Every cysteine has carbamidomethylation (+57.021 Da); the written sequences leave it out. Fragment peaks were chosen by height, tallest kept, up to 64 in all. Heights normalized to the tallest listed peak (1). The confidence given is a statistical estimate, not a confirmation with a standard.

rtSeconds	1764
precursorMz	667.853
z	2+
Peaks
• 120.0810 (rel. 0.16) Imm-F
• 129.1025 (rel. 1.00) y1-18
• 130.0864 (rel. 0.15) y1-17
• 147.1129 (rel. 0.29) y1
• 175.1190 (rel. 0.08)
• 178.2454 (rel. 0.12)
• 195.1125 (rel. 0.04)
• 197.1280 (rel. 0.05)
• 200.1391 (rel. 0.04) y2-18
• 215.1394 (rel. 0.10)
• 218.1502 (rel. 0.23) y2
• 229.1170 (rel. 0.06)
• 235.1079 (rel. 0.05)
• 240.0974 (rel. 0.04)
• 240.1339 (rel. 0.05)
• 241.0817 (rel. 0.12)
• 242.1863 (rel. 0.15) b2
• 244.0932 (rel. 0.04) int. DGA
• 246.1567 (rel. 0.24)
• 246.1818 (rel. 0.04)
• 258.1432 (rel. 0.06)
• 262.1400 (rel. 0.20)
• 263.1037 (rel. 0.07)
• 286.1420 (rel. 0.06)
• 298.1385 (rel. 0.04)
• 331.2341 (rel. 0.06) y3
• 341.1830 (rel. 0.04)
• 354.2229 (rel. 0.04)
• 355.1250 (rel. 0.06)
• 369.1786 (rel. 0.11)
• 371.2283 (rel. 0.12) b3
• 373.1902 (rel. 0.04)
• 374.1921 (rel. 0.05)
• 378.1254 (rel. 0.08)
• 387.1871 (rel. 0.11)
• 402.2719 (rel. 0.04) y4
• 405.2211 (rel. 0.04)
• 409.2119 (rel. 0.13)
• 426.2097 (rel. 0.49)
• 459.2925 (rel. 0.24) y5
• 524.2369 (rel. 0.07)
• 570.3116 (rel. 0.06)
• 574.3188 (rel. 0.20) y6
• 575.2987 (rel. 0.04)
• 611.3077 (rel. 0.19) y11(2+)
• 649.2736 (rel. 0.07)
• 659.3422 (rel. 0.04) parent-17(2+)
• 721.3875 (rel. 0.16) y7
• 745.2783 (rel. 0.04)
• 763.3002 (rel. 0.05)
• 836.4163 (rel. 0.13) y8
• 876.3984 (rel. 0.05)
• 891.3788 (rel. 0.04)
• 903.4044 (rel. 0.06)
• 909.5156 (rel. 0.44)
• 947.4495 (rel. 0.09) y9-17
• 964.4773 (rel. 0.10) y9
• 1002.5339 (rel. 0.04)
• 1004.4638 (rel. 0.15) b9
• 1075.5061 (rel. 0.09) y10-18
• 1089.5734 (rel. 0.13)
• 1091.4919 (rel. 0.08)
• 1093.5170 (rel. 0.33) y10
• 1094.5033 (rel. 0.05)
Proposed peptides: {"LKEQDFDGAIAK": "secure, 99%"}
Molecular formula: C59H95N15O20 | Theoretical neutral mass: 1333.6878 Da | Bond coverage: 11 of 11 | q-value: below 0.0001 | Precursor neutral mass: 1333.691 Da

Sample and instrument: The specimen is from Moorella thermoacetica ATCC 39073. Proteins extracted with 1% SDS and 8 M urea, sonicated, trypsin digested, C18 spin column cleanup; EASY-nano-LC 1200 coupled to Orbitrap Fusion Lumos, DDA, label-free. Experimental condition: strain: ATCC 39073. The digestion used trypsin. Fragmentation was carried out by HCD, with Orbitrap Fusion Lumos as the instrument.